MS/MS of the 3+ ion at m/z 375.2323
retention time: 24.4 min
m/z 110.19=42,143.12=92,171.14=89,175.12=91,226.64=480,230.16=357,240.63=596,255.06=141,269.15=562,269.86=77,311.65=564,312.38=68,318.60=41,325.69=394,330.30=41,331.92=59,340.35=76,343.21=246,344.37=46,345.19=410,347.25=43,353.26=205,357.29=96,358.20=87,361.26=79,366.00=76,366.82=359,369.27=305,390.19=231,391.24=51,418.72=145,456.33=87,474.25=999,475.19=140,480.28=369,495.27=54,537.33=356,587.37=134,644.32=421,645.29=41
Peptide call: (tmt)-LHGLEGLR (confident)
Modifications: a TMT 6/10/11-plex tag on the N-terminus
Molecular formula: C47[13C]4H87N14[15N]O13
Intensity explained: 61%
Backbone bonds with an ion: 7 of 7
Species: Mus musculus
Measured neutral mass: 1122.675 Da
Fragment annotation: imm. H (110.19), y1 (175.12), b2^2 (240.63), b3^2 (269.15), b4^2 (325.69), b1 (343.21), y3 (345.19), p-H2O^3 (369.27), b5^2 (390.19), b6^2 (418.72), y4 (474.25), b2 (480.28), b3 (537.33), y5 (587.37), y6 (644.32), y6+i (645.29)

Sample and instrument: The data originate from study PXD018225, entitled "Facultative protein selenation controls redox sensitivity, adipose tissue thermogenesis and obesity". The sample analysed here came from Mus musculus. Proteolysis was carried out with trypsin. The measurements used LTQ Orbitrap Velos as the mass spectrometer and CID for fragmentation. Fragments were measured at unit resolution, so match them within 0.5 m/z.